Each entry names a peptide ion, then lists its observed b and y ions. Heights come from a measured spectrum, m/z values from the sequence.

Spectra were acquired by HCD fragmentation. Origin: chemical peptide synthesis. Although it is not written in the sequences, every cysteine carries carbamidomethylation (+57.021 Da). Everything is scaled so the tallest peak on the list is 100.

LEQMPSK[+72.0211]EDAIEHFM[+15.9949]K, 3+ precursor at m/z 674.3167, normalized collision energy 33
147.113	40 "y1+"
243.134	54 "b2+"
294.148	17 "y2+"
371.193	56 "b3+"
441.217	12 "y3+"
502.233	8 "b4+"
568.258	2 "y9++"
578.276	20 "y4+"
599.286	2 "b5+"
601.274	2 "b10++"
668.316	9 "y10++"
707.318	17 "y5+"
711.832	11 "y11++"
760.359	100 "y12++"
820.402	10 "y6+"
825.879	13 "y13++"
891.439	14 "y7+"
1006.466	17 "y8+"
1135.509	18 "y9+"
1335.625	6 "y10+"
1422.657	8 "y11+"
1519.710	14 "y12+"

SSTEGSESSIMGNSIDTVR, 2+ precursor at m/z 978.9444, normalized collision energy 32
175.071	11 "b2+"
175.119	50 "y1+"
274.187	8 "y2+"
276.119	9 "b3+"
375.235	33 "y3+"
405.162	1 "b4+"
462.183	7 "b5+"
490.262	28 "y4+"
549.215	16 "b6+"
603.346	15 "y5+"
678.258	2 "b7+"
690.378	38 "y6+"
765.290	7 "b8+"
804.421	14 "y7+"
861.442	81 "y8+"
992.483	100 "y9+"
1105.567	34 "y10+"
1192.599	45 "y11+"
1267.511	2 "b13+"
1279.631	32 "y12+"
1408.674	28 "y13+"
1495.706	15 "y14+"
1552.727	24 "y15+"
1681.770	1 "y16+"

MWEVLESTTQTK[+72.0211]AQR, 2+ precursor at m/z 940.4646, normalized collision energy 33
175.119	46 "y1+"
303.178	9 "y2+"
318.127	81 "b2+"
374.215	17 "y3+"
447.170	82 "b3+"
546.238	24 "b4+"
574.331	10 "y4+"
675.378	17 "y5+"
803.437	17 "y6+"
904.485	37 "y7+"
1005.532	43 "y8+"
1092.564	95 "y9+"
1221.607	97 "y10+"
1334.691	100 "y11+"
1433.759	37 "y12+"
1562.802	23 "y13+"

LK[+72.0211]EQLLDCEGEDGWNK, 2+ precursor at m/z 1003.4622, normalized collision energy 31
147.113	15 "y1+"
261.156	21 "y2+"
314.207	100 "b2+"
443.250	49 "b3+"
447.235	5 "y3+"
504.257	31 "y4+"
571.309	29 "b4+"
619.283	20 "y5+"
684.393	26 "b5+"
748.326	3 "y6+"
751.838	3 "b12++"
797.477	11 "b6+"
805.348	17 "y7+"
912.504	5 "b7+"
934.390	10 "y8+"
1201.577	1 "b9+"
1258.598	1 "b10+"
1387.641	2 "b11+"
1559.689	1 "b13+"
1859.812	1 "b15+"

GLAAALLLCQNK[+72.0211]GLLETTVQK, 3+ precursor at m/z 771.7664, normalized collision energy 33
147.113	23 "y1+"
171.113	42 "b2+"
242.150	55 "b3+"
275.171	31 "y2+"
313.187	30 "b4+"
374.240	16 "y3+"
384.224	39 "b5+"
475.287	20 "y4+"
497.308	36 "b6+"
576.335	41 "y5+"
610.392	32 "b7+"
705.378	55 "y6+"
723.476	6 "b8+"
818.462	65 "y7+"
931.546	21 "y8+"
988.567	100 "y9+"
1188.683	19 "y10+"
1302.726	18 "y11+"
1430.785	7 "y12+"

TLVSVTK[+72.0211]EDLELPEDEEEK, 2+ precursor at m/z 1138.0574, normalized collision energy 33
147.113	6 "y1+"
215.139	5 "b2+"
276.155	8 "y2+"
314.207	3 "b3+"
401.239	4 "b4+"
405.198	4 "y3+"
534.241	8 "y4+"
649.268	10 "y5+"
875.363	100 "y7+"
988.447	32 "y8+"
1117.490	13 "y9+"
1230.574	5 "y10+"

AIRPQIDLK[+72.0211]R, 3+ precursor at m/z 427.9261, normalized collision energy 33
175.119	46 "y1+"
185.128	13 "b2+"
244.663	3 "y3++"
283.674	4 "b5++"
341.230	24 "b3+"
375.235	36 "y2+"
438.282	5 "b4+"
471.274	2 "y7++"
488.319	80 "y3+"
549.325	65 "y8++"
566.341	83 "b5+"
603.346	100 "y4+"
605.867	25 "y9++"
679.425	2 "b6+"
716.430	18 "y5+"
794.452	11 "b7+"
844.489	4 "y6+"
941.541	15 "y7+"

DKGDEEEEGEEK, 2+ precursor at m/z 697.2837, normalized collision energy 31
147.113	28 "y1+"
244.129	30 "b2+"
276.155	26 "y2+"
301.151	11 "b3+"
402.156	1 "b7++"
405.198	2 "y3+"
416.178	18 "b4+"
462.219	20 "y4+"
466.678	1 "b8++"
495.188	1 "b9++"
545.220	5 "b5+"
591.262	15 "y5+"
639.770	25 "y11++"
674.263	7 "b6+"
720.305	14 "y6+"
803.305	6 "b7+"
849.347	13 "y7+"
932.348	7 "b8+"
978.390	19 "y8+"
989.369	4 "b9+"
1093.417	12 "y9+"
1118.412	11 "b10+"
1150.438	100 "y10+"
1247.455	8 "b11+"

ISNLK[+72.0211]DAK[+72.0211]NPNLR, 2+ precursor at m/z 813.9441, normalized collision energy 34
175.119	15 "y1+"
201.123	4 "b2+"
288.203	5 "y2+"
315.166	35 "b3+"
402.246	3 "y3+"
428.250	14 "b4+"
499.299	53 "y4+"
600.323	2 "y9++"
613.342	37 "y5+"
628.366	4 "b5+"
656.865	1 "y10++"
743.393	2 "b6+"
813.458	29 "y6+"
884.495	50 "y7+"
999.522	100 "y8+"
1014.547	1 "b8+"
1199.638	71 "y9+"
1312.722	15 "y10+"
1426.765	6 "y11+"
1513.797	4 "y12+"

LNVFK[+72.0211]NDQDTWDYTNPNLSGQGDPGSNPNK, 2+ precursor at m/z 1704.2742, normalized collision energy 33
228.134	22 "b2+"
261.156	5 "y2+"
327.203	13 "b3+"
358.208	30 "y3+"
472.251	7 "y4+"
474.271	3 "b4+"
559.283	2 "y5+"
616.305	4 "y6+"
674.387	5 "b5+"
713.358	100 "y7+"
788.430	2 "b6+"
828.385	3 "y8+"
885.406	9 "y9+"
1070.486	10 "y11+"
1157.518	10 "y12+"
1270.602	3 "y13+"
1481.698	10 "y15+"